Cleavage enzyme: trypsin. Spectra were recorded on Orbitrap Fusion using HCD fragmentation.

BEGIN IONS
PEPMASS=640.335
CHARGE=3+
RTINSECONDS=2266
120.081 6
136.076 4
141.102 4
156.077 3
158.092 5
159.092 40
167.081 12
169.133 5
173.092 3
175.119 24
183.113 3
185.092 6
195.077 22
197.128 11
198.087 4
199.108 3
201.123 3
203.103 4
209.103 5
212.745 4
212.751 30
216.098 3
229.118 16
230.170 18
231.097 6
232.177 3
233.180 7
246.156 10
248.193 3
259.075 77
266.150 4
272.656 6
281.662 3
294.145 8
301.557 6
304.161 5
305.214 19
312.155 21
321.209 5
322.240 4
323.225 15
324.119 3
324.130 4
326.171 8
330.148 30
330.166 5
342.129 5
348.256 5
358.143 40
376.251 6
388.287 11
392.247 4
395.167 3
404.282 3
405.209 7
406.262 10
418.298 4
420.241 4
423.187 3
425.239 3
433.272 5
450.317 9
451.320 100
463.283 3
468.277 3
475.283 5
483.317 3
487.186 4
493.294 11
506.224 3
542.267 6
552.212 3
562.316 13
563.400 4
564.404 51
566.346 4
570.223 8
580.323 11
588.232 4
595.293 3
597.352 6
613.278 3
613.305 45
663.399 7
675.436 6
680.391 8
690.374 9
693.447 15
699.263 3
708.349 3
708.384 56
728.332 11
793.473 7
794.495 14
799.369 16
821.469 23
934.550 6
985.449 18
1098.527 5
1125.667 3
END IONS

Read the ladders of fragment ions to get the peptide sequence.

The precursor is at m/z 640.335, its charge is 3+, and its neutral mass is 1917.983 Da.

y-ion series, C-terminus onward, starting at 19.018 (water plus a proton):
y1 175.119: +156.101 = R
y2 304.161: +129.042 = E
y3 405.209: +101.048 = T
y4 542.267: +137.058 = H
y5 613.305: +71.038 = A
y6 728.332: +115.027 = D
y7 799.369: +71.037 = A
y8 985.449: +186.080 = W
y9 1098.527: +113.078 = L/I
MH+ exceeds the last y ion by 820.46, corresponding to a stretch that the mass alone does not identify

b series, N-terminal end first, starting from the mass of a proton (1.007):
b1 406.262: +405.255 = T with the terminal +304.21
b2 493.294: +87.032 = S
b3 580.323: +87.029 = S
b4 708.384: +128.061 = Q
b5 821.469: +113.085 = L/I
b6 934.550: +113.081 = L/I

The sequence assigned to this spectrum is (tmtpro)-TSSQLLWADAHTER, and its computed mass is 1917.987 Da. Caveat: nothing in these steps tells L from I.

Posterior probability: 99%
Ion assignments: 158.092 y1-NH3+; 159.092 immonium W; 175.119 y1+; 304.161 y2+; 305.214 tag ion; 324.130 DAH internal; 395.167 ADAH internal; 405.209 y3+; 406.262 b1+; 475.283 b2-H2O+; 493.294 b2+; 542.267 y4+; 562.316 b3-H2O+; 580.323 b3+; 595.293 y5-H2O+; 613.305 y5+; 680.391 a4+; 690.374 b4-H2O+; 708.384 b4+; 728.332 y6+; 793.473 a5+; 799.369 y7+; 821.469 b5+; 934.550 b6+; 985.449 y8+; 1098.527 y9+